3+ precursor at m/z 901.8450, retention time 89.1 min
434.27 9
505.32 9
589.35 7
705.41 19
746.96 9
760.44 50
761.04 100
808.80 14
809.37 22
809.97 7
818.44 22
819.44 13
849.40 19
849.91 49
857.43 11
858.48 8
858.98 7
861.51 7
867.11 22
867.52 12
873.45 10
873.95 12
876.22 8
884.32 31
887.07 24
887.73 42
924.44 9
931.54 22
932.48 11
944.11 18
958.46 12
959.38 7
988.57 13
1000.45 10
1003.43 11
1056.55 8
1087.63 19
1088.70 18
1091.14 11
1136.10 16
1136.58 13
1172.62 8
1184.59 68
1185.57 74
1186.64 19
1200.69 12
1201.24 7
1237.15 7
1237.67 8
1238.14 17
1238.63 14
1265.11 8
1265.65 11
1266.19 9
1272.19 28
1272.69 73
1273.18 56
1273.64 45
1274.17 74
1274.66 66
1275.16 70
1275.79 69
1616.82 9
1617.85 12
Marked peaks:
  857.43 y7
  958.46 y8
  1184.59 y10
  1616.82 y11
  858.98 y12(2+)
  887.07 y13(2+)
  1000.45 y15(2+)
  1136.10 y18(2+)
  434.27 b1
  505.32 b2
  705.41 b4
  818.44 b5
  931.54 b6
  988.57 b7
  760.44 b9(2+)
  873.95 b11(2+)
  924.44 b12(2+)
  1172.62 b16(2+)
  1265.65 b18(2+)
  808.80 y11(2+) or b10(2+)
  1087.63 b8 or y9
  819.44 b5 isotope
  932.48 b6 isotope
  959.38 y8 isotope
Best match: [TMTpro]-EAAELLGVK[TMTpro]PETVYAYVSR - 99%
PTMs: a TMTpro tag on the N-terminus and a TMTpro tag on K9; Theoretical neutral mass: 2702.5140 Da; Precursor error: -0.3 ppm; Protein match: citrate synthase (unknown stereospecificity) (KY5_5965c, A0A291QHR0); Protein's organism: Streptomyces formicae; Measured neutral mass: 2702.513 Da; Residues the ladder does not order: A3-E4, P10-E11, V13-Y16, V17-S18

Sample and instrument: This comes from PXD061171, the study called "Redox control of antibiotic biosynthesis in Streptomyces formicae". Organism of origin: Streptomyces formicae. Sample conditions: material: whole-cell biomass; medium: SFM agar; time: 5 days growth. Proteolysis was carried out with trypsin. The measurements used Orbitrap Eclipse as the mass spectrometer and CID for fragmentation. Low-resolution MS/MS; allow 0.5 m/z on fragment masses.